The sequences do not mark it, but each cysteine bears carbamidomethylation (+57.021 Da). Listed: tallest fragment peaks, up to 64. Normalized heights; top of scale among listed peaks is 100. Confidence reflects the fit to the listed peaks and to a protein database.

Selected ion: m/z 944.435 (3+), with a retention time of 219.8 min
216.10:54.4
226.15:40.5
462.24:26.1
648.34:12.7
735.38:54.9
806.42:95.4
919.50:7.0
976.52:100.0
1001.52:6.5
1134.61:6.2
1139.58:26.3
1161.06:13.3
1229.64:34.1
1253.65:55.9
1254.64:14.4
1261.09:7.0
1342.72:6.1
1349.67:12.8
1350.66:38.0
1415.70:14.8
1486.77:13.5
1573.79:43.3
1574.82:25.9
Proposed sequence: FTDEAQALEWANDSNYGLASSVWTR
Match confidence: 90%
PTMs: none | Backbone bonds with an ion: 7 of 24 | Organism: Pseudomonas putida | Measured neutral mass: 2830.283 Da | Residues whose order the peaks leave open: F1-N15, S21-V22, W23-R25
Assignments: y3 = 462.24; y5 = 648.34; y6 = 735.38; y7 = 806.42; y8 = 919.50; y9 = 976.52; y10 = 1139.58; y21-H2O++ = 1161.06

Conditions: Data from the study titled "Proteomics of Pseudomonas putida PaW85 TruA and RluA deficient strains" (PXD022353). The sample is from Pseudomonas putida KT2440. The sample: strain: PaW85 (KT2440 isogenic); material: whole cells; genotype: wild type; medium: M9 glucose + casamino acids; time: mid-log phase. Digestion of the proteins employed trypsin. Instrument = LTQ Orbitrap XL.